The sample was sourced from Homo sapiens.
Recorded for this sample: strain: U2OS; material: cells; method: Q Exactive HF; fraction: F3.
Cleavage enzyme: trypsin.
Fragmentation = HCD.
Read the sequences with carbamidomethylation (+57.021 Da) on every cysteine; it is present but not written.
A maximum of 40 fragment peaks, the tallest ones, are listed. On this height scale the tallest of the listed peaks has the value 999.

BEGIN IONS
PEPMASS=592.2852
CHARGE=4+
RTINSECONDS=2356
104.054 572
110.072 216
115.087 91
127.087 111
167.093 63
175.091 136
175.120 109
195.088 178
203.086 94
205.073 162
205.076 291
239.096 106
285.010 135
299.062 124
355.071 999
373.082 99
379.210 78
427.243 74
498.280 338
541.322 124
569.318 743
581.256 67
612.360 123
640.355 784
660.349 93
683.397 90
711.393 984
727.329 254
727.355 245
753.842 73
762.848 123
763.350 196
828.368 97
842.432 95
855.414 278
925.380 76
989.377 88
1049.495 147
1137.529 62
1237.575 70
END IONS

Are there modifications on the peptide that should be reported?
No.

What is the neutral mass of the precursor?
2365.112 Da = 4 × (m/z − 1.00728).

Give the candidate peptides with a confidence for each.
- RGAAAAAAAMASETSGHQGYQGFR: 0.99

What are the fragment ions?
y1 at 175.120; y3 at 379.210; y6 at 727.355; y7 at 855.414; y9 at 1049.495; y11 at 1237.575; y13²⁺ at 727.329; y14²⁺ at 762.848; y15²⁺ at 828.368; b5 at 427.243; b6 at 498.280; b7 at 569.318; b8 at 640.355; b9 at 711.393; b10 at 842.432; y14-H2O²⁺ at 753.842; a7 at 541.322; a8 at 612.360; a9 at 683.397; int GH-CO at 167.093; int AM-CO at 175.091; int GH at 195.088; int AM at 203.086; immonium M at 104.054; immonium H at 110.072; y14²⁺ 13C at 763.350

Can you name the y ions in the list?
y1, y3, y6, y7, y9, y11, y13, y14 and y15.

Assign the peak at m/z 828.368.
The peak at m/z 828.368 is y15²⁺: the last 15 residues (MASETSGHQGYQGFR), charge 2+.

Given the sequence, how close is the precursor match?
With a calculated m/z of 592.2818, the error comes to +5.7 ppm.

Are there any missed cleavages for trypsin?
Total missed: 1 (after R1).